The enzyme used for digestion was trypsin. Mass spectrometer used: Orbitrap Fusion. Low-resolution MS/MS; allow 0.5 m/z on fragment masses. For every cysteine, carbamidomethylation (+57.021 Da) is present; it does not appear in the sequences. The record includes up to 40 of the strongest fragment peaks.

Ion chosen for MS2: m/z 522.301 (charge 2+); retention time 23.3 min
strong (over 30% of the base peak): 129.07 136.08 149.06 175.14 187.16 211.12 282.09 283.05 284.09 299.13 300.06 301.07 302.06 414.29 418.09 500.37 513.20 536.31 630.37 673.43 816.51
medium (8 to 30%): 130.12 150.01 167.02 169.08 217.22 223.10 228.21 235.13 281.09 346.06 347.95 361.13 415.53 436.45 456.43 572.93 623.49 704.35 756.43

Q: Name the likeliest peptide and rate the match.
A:
  ARADAVTAIR (0.99)

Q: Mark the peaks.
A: 175.14 [y1], 630.37 [y6], 816.51 [y8], 228.21 [b2], 299.13 [b3], 414.29 [b4], 756.43 [b8], 211.12 [b2-NH3], 281.09 [b3-H2O], 513.20 [p-H2O 2+]

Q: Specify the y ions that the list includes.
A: y1, y6 and y8.

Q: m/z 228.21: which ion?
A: The identity of the m/z 228.21 peak is b2: the first 2 residues (AR), charge 1+.